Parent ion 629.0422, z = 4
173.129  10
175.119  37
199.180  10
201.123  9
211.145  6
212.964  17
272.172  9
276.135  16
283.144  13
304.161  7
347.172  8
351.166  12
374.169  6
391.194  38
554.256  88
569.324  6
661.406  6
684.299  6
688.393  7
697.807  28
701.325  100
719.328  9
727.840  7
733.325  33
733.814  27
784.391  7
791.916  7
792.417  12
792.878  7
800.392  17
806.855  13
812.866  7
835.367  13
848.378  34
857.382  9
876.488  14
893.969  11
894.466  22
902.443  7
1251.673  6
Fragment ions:
175.119 y1
304.161 y2
391.194 y3
554.256 y4
701.325 y5
351.166 y5^2+
800.392 y6
276.135 b3
347.172 b4
374.169 y3-17
684.299 y5-17
173.129 TV-28 internal
201.123 TV internal
What it could be:
* AGFALDEGLANPTDAFTVFYSER and a sodium ion in place of a proton (+21.982 Da), position not fixed by the fragments [weak, 40%]
* none of these [weak, 60%]
Observed mass: 2512.140 Da

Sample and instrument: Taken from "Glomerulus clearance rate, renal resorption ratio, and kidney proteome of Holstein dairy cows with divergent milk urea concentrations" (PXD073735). Origin (species): Bos taurus. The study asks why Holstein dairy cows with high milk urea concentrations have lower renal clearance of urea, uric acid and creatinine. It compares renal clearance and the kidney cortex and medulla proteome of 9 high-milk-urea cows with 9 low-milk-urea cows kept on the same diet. Conditions of this sample: strain: German Holstein; material: kidney cortex and medulla; medium: total mixed ration, 15% crude protein. Enzymatic digestion was performed using trypsin. For these measurements the instrument was Q Exactive HF.